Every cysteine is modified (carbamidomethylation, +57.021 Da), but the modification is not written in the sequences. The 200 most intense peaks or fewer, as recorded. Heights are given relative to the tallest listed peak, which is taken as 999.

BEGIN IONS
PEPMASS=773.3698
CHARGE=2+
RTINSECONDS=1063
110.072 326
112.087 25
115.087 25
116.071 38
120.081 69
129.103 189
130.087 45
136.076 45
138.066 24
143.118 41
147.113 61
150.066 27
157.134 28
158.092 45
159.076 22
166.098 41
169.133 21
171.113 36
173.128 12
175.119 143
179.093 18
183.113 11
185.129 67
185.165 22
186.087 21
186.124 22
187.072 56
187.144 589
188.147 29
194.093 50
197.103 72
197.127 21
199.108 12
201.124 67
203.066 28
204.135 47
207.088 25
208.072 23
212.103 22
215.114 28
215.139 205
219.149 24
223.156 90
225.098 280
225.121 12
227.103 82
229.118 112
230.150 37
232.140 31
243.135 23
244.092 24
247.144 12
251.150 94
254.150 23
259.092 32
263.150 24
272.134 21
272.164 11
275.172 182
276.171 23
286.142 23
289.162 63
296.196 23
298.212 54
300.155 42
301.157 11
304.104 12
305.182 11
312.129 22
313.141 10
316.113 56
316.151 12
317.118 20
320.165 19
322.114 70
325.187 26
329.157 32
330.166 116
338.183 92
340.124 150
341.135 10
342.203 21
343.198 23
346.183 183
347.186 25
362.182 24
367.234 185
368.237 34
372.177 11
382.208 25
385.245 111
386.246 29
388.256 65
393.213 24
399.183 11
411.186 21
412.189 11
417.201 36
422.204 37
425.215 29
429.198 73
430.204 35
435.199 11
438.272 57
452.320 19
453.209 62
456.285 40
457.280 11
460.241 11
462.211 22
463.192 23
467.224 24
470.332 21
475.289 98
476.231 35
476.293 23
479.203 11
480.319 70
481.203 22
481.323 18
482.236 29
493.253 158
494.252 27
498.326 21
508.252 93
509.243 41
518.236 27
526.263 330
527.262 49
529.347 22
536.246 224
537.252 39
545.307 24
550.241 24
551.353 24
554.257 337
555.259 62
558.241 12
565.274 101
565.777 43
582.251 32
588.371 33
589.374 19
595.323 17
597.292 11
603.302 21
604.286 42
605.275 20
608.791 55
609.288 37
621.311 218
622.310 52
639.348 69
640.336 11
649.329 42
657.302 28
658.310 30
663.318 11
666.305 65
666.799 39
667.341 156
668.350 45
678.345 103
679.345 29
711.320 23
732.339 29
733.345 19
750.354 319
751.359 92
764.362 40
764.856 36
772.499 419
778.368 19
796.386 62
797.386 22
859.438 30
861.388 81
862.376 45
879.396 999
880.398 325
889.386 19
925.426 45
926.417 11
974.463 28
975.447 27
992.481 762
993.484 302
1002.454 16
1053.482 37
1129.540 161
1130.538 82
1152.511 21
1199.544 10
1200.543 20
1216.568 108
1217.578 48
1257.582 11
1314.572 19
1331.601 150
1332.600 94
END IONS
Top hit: TLDSHIEEQFGGGR, confident
Mods: none
Chemical formula: C65H100N20O24
Calculated monoisotopic mass: 1544.7219 Da
Matched intensity: 69%
Backbone bonds with an ion: 12 of 13
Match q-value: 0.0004
Stretches of unproven order: T1-L2
Peak annotations: y1 = 175.119, y2 = 232.140, y3 = 289.162, y4 = 346.183, y5 = 493.253, y6 = 621.311, y7 = 750.354, y8 = 879.396, y9 = 992.481, y10 = 1129.540, y10 2+ = 565.274, y11 = 1216.568, y11 2+ = 608.791, y12 = 1331.601, y12 2+ = 666.305, b2 = 215.139, b3 = 330.166, b4 = 417.201, b5 = 554.257, b6 = 667.341, b7 = 796.386, b8 = 925.426, b9 = 1053.482, b11 = 1257.582, y1-NH3 = 158.092, y2-NH3 = 215.114, y3-NH3 = 272.134, y4-NH3 = 329.157, y5-NH3 = 476.231, y6-NH3 = 604.286, y7-H2O = 732.339, y8-H2O = 861.388, y8-NH3 = 862.376, y9-H2O = 974.463, y9-NH3 = 975.447, y11-NH3 = 1199.544, y12-H2O 2+ = 657.302, b2-H2O = 197.127, b5-H2O = 536.246, b6-H2O = 649.329, b7-H2O = 778.368, b9-H2O 2+ = 518.236, a2 = 187.144, a5 = 526.263, a6 = 639.348, precursor-H2O 2+ = 764.362, internal-SH-CO = 197.103, internal-LD-CO = 201.124, internal-DS = 203.066, internal-SH-H2O = 207.088, internal-HI-CO = 223.156, internal-SH = 225.098, internal-LD = 229.118, internal-IE = 243.135, internal-HI = 251.150, internal-EE = 259.092, internal-LDS = 316.151, internal-DSH-H2O = 322.114, internal-SHI = 338.183, internal-DSH = 340.124, internal-IEE = 372.177, internal-LDSH = 453.209, internal-SHIE = 467.224, imm H = 110.072, imm R-NH3 = 112.087, imm F = 120.081, a2 M+1 = 188.147, y4 M+1 = 347.186, y5 M+1 = 494.252, a5 M+1 = 527.262, b5-H2O M+1 = 537.252, b5 M+1 = 555.259, y10 2+ M+1 = 565.777, y11 2+ M+1 = 609.288, y6 M+1 = 622.310, b6 M+1 = 668.350, y7-H2O M+1 = 733.345, y7 M+1 = 751.359, b7 M+1 = 797.386, y8 M+1 = 880.398, y9 M+1 = 993.484, y10 M+1 = 1130.538, y11 M+1 = 1217.578, y12 M+1 = 1332.600

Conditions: Digest: trypsin. Note that the instrument was Q Exactive.